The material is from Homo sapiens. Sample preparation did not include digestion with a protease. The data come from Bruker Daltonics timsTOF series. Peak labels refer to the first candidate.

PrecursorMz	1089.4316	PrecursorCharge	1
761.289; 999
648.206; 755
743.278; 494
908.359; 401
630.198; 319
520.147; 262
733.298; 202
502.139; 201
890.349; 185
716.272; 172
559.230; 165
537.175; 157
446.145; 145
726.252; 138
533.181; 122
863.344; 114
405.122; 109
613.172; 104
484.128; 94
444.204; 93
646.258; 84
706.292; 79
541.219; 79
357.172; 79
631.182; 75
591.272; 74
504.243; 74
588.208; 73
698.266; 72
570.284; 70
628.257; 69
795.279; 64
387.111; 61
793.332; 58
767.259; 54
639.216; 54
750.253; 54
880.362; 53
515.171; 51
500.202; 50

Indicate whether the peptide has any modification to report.
None.

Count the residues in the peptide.
9 amino acid residues.

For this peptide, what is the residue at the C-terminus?
Tyrosine, symbol Y.

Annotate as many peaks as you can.
570.284 (y4) | 405.122 (b4) | 520.147 (b5 +D) | 648.206 (b6 +Q) | 761.289 (b7 +L) | 908.359 (b8 +F) | 387.111 (b4-18) | 502.139 (b5-18) | 630.198 (b6-18) | 631.182 (b6-17) | 743.278 (b7-18) | 890.349 (b8-18) | 733.298 (a7) | 880.362 (a8) | 357.172 (internal DQL) | 444.204 (internal SDQL) | 446.145 (internal DSDQ) | 504.243 (internal DQLF)

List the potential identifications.
DSDSDQLFY
Confidence: 99%

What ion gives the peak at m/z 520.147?
The ion at m/z 520.147 is b5, corresponding to the first 5 residues (DSDSD), charge 1+.

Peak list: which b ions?
b4, b5, b6, b7 and b8.